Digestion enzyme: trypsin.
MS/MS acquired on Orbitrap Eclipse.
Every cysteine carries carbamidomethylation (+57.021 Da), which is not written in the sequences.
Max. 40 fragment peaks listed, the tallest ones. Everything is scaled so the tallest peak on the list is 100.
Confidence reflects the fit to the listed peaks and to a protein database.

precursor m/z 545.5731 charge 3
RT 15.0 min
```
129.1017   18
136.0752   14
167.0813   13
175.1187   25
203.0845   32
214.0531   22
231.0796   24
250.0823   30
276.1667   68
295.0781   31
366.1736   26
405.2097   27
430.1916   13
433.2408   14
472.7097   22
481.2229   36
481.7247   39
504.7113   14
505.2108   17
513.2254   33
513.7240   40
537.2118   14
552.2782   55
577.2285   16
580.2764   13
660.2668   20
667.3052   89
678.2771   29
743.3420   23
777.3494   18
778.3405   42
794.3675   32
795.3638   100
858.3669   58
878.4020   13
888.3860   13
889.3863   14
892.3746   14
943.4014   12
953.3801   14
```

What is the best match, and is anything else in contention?
KGDEM(+15.99)TVDYM(+15.99)SAQK - secure, 99%

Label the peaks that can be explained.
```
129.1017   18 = y1-H2O+
136.0752   14 = imm(Y)
167.0813   13 = ?
175.1187   25 = ?
203.0845   32 = ?
214.0531   22 = ?
231.0796   24 = ?
250.0823   30 = ?
276.1667   68 = ?
295.0781   31 = ?
366.1736   26 = ?
405.2097   27 = ?
430.1916   13 = b4+
433.2408   14 = y4+
472.7097   22 = ?
481.2229   36 = ?
481.7247   39 = ?
504.7113   14 = ?
505.2108   17 = ?
513.2254   33 = ?
513.7240   40 = ?
537.2118   14 = ?
552.2782   55 = ?
577.2285   16 = b5+
580.2764   13 = y5+
660.2668   20 = b6-H2O+
667.3052   89 = ?
678.2771   29 = b6+
743.3420   23 = y6+
777.3494   18 = b7+
778.3405   42 = ?
794.3675   32 = y7-CH4SO+
795.3638   100 = ?
858.3669   58 = y7+
878.4020   13 = ?
888.3860   13 = ?
889.3863   14 = ?
892.3746   14 = b8+
943.4014   12 = ?
953.3801   14 = ?
```

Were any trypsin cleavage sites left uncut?
The sequence shows 1: after K1.

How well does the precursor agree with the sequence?
m/z calculated: 545.5727. Resulting error: +0.7 ppm.

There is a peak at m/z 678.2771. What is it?
Peak at m/z 678.2771, assigned b6+: the first 6 residues (KGDEMT), charge 1+.